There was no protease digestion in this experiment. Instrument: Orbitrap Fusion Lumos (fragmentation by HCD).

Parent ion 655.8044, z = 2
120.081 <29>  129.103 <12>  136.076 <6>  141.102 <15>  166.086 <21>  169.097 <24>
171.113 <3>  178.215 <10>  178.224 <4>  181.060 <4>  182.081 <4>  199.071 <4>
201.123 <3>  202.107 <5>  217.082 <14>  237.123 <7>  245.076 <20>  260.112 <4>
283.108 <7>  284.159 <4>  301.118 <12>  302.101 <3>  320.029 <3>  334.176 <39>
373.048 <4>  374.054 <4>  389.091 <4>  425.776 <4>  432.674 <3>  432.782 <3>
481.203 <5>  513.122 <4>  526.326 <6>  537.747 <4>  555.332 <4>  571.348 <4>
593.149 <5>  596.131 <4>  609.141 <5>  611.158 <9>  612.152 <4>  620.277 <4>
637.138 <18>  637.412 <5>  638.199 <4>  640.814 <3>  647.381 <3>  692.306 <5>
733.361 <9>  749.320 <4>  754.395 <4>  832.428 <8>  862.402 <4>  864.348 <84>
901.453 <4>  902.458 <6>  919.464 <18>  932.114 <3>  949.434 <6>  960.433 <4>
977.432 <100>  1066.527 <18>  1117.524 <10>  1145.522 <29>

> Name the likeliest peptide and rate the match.
DEFSGRGDLPAF
P(correct): 0.99

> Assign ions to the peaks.
977.43 (b9), 864.35 (b8), 334.18 (y3), 1145.52 (b11), 120.08 (imm. F), 169.10 (int PA), 166.09 (y1), 245.08 (b2), 1066.53 (y10), 919.46 (y9), 141.10 (int PA-CO), 217.08 (a2), 1117.52 (a11), 832.43 (y8), 237.12 (y2), 949.43 (a9), 692.31 (b6), 749.32 (b7), 537.75 (b10++), 901.45 (y9-H2O), 432.67 (b8++)

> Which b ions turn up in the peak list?
b2, b6, b7, b8, b9, b10 and b11.

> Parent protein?
Cytochrome P450 2E1 (CYP2E1, P05181), residues 95 to 106.

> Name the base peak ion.
m/z 977.432, ion b9, the first 9 residues (DEFSGRGDL), charge 1+.

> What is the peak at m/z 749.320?
m/z 749.320 = b7; the first 7 residues (DEFSGRG), charge 1+.